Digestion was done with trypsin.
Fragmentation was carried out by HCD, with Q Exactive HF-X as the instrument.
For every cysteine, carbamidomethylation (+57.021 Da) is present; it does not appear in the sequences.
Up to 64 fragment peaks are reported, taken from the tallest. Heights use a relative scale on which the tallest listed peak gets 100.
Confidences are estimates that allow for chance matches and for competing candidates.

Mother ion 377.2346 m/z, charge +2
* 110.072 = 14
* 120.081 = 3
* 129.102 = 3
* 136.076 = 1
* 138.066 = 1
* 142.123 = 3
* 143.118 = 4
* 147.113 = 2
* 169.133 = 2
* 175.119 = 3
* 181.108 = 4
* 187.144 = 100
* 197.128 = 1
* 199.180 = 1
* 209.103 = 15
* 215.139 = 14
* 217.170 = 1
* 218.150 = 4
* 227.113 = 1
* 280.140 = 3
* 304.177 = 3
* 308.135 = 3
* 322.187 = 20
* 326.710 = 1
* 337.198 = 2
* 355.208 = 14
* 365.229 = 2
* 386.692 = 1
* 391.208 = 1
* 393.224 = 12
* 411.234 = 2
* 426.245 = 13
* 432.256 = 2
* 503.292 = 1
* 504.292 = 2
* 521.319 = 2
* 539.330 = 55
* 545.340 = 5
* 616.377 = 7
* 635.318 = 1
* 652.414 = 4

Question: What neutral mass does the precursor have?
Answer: Neutral mass = 2 × (m/z − 1.00728) = 752.455 Da.

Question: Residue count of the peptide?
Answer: A total of 7 residues.

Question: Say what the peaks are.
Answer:
ion	m/z
y1 +K	147.113
y2 +A	218.150
y3 +H	355.208
y4 +A	426.245
y5 +L	539.330
y6 +I	652.414
y6²⁺	326.710
b2 +TI	215.139
y1-H2O	129.102
y3-H2O	337.198
b2-H2O	197.128
a2	187.144
int. AH-CO	181.108
int. AH	209.103
int. AHA	280.140
int. LAH	322.187
int. LAHA	393.224
imm H	110.072

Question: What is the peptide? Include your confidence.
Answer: TILAHAK (very strong, 99%)

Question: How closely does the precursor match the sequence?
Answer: The computed m/z is 377.2345; the error is therefore +0.2 ppm.

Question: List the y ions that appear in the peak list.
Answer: y1, y2, y3, y4, y5 and y6.

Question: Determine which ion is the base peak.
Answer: The m/z 187.144 peak is a2, meaning the first 2 residues (TI), charge 1+, minus CO.

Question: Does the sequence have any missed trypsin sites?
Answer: There are none.